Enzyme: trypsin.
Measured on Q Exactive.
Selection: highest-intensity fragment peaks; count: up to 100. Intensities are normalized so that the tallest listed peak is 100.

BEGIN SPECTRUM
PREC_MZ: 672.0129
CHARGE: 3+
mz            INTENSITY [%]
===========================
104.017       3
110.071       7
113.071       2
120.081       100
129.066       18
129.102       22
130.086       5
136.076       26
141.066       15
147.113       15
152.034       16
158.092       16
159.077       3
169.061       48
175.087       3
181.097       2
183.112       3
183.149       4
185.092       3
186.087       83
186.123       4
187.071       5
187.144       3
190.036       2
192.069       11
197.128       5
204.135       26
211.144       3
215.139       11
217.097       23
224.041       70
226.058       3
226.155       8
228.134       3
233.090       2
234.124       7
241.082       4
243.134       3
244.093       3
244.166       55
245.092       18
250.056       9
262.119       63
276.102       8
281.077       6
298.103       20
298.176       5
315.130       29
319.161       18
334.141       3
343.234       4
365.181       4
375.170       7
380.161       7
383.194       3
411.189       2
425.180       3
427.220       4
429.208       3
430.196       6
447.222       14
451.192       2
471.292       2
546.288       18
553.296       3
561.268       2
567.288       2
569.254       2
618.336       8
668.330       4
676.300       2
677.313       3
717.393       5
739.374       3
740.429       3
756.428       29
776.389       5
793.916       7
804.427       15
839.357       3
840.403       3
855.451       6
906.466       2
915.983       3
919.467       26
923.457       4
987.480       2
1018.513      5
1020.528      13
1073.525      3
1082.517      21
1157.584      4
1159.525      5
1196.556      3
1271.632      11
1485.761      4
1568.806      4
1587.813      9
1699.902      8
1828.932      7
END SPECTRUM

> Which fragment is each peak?
147.113 y1 +K; 204.135 y2 +G; 319.161 y3 +D; 447.222 y4 +Q; 546.288 y5 +V; 756.428 y7 +PI; 1020.528 y9 +TY; 1157.584 y10 +H; 1271.632 y11 +N; 1485.761 y13 +TI; 793.916 y14++ +T; 1699.902 y15 +I; 1828.932 y16 +E; 186.087 b2 +GQ; 315.130 b3 +E; 129.102 y1-H2O; 130.086 y1-NH3; 186.123 y2-H2O; 429.208 y4-H2O; 430.196 y4-NH3; 1568.806 y14-H2O; 906.466 y16-NH3++; 169.061 b2-NH3; 298.103 b3-NH3; 411.189 b4-NH3; 840.403 b8-NH3; 158.092 a2; 553.296 int(PIVQD); 110.071 Imm-H; 136.076 Imm-Y

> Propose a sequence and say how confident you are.
GQEITTINHTYPIVQDGK
Reliability: 0.99